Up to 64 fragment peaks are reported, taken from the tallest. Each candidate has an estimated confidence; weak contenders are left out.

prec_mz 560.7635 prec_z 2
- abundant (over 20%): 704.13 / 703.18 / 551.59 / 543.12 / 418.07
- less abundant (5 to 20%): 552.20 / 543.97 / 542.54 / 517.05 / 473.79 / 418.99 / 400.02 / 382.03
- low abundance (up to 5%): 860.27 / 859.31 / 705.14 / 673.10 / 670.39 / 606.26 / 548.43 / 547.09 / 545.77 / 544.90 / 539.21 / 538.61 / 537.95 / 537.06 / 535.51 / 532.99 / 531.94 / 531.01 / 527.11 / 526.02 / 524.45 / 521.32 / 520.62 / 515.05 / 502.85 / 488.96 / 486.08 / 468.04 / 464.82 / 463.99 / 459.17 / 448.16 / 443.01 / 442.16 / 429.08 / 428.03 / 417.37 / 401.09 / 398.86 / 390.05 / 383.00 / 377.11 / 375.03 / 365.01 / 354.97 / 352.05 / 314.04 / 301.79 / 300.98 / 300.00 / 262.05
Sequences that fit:
* SSSGVPGTADSR - 0.99
Mods: none | Backbone bonds with an ion: 5 of 11 | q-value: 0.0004 | Species: Homo sapiens | Measured neutral mass: 1119.512 Da
Peak identities: 300.98 = b4-H2O, 377.11 = y3, 390.05 = a5, 400.02 = b5-H2O, 418.07 = b5, 418.99 = b5 isotope, 473.79 = y10++, 515.05 = b6, 517.05 = y11++, 551.59 = parent-H2O++, 703.18 = y7, 704.13 = y7 isotope

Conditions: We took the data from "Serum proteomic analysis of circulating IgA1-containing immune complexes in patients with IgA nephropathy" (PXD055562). Sample from Homo sapiens. Digestion protease: trypsin. Instrument of acquisition: LTQ Orbitrap Velos. Fragment tolerance: 0.5 m/z.